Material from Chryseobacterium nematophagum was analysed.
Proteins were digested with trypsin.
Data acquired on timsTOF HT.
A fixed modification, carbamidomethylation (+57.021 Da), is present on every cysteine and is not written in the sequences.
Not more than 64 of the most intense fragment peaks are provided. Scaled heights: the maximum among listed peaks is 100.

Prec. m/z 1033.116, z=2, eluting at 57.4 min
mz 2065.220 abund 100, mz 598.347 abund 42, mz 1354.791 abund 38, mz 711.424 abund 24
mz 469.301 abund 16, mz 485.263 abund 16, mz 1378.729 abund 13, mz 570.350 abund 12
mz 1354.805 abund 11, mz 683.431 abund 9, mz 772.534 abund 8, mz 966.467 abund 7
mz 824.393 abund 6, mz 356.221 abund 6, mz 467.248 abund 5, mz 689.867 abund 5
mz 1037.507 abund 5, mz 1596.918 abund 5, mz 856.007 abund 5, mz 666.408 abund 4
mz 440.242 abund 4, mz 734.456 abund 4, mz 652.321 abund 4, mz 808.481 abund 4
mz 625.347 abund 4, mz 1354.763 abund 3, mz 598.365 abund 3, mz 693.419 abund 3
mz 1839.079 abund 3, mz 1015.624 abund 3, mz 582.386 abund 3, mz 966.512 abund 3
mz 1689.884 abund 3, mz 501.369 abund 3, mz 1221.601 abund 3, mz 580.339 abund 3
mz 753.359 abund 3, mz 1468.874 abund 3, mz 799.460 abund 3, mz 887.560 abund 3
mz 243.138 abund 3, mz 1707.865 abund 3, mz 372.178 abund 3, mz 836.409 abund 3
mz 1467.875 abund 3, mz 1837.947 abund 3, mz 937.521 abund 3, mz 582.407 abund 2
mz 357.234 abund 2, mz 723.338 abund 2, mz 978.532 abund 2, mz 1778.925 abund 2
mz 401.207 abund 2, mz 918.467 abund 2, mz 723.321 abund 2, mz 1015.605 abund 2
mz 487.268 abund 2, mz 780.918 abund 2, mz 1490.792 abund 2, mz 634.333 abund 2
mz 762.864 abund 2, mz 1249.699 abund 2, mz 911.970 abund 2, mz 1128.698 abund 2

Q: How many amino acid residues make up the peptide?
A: 18 residues.

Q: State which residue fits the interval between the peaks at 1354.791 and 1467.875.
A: The two peaks differ by 113.084; this matches leucine or isoleucine (L/I), residue mass 113.084.

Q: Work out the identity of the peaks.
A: 2065.22 is precursor; 598.35 is b5; 1354.79 is y12; 711.42 is b6; 469.30 is b4; 485.26 is internal-LELE; 570.35 is a5; 683.43 is a6; 772.53 is y7; 356.22 is b3; 1596.92 is y14; 734.46 is y13(2+); 808.48 is b7; 693.42 is b6-H2O; 1839.08 is y16; 1015.62 is y9; 501.37 is y4; 580.34 is b5-H2O; 1468.87 is y13+i; 887.56 is y8; 372.18 is internal-ELE; 1467.88 is y13; 937.52 is b8; 1128.70 is y10

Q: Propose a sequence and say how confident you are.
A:
#1 LLELEIPEIQDGTIILKK | near certain